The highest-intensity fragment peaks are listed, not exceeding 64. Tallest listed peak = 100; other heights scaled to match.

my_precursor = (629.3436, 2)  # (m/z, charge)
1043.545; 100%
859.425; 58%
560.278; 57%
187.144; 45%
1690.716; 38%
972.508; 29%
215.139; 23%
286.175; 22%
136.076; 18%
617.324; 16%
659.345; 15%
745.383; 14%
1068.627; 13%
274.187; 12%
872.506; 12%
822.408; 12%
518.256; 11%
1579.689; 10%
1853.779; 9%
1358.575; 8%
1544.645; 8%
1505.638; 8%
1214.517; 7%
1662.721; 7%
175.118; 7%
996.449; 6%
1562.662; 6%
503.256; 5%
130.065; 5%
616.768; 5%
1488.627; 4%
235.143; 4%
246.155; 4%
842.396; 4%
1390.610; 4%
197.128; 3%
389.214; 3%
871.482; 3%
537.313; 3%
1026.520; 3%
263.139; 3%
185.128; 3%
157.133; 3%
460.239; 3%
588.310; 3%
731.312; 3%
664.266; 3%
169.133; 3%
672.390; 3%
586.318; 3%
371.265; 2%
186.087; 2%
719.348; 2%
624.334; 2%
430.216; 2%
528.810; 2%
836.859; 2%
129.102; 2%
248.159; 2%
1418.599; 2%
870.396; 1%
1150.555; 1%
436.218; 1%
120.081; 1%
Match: TIALNQVEDVR
Assignment confidence: 99%
Formula: C53H92N16O19
Mass error: +0.1 ppm
Matched intensity: 53%
Bonds covered: 9 of 10
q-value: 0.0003
Source protein: Mitochondrial import inner membrane translocase subunit TIM50 (Timm50, Q9D880)
Protein's organism: Mus musculus
Precursor neutral mass: 1256.673 Da
Residues whose order the peaks leave open: T1-I2
Fragment ions:
1043.545; 100% y9
859.425; 58% y7
560.278; 57% ?
187.144; 45% a2
1690.716; 38% ?
972.508; 29% y8
215.139; 23% b2
286.175; 22% b3
136.076; 18% ?
617.324; 16% y5
659.345; 15% ?
745.383; 14% y6
1068.627; 13% ?
274.187; 12% y2
872.506; 12% ?
822.408; 12% ?
518.256; 11% y4
1579.689; 10% ?
1853.779; 9% ?
1358.575; 8% ?
1544.645; 8% ?
1505.638; 8% ?
1214.517; 7% ?
1662.721; 7% ?
175.118; 7% y1
996.449; 6% ?
1562.662; 6% ?
503.256; 5% ?
130.065; 5% ?
616.768; 5% ?
1488.627; 4% ?
235.143; 4% ?
246.155; 4% ?
842.396; 4% y7-17
1390.610; 4% ?
197.128; 3% b2-18
389.214; 3% y3
871.482; 3% ?
537.313; 3% ?
1026.520; 3% y9-17
263.139; 3% ?
185.128; 3% internal-IA
157.133; 3% internal-IA-28
460.239; 3% ?
588.310; 3% ?
731.312; 3% ?
664.266; 3% ?
169.133; 3% ?
672.390; 3% ?
586.318; 3% ?
371.265; 2% ?
186.087; 2% ?
719.348; 2% ?
624.334; 2% b6-17
430.216; 2% y7^2
528.810; 2% ?
836.859; 2% ?
129.102; 2% ?
248.159; 2% ?
1418.599; 2% ?
870.396; 1% ?
1150.555; 1% ?
436.218; 1% ?
120.081; 1% ?

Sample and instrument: organism=Mus musculus. Conditions of this sample: material: CD4+ effector T cells; extract: Strep-Tactin affinity purification of PD-1 complexes. The digesting enzyme was trypsin. Spectra from Orbitrap Fusion Lumos. Charge deconvolution was applied to those fragments whose charge was readable.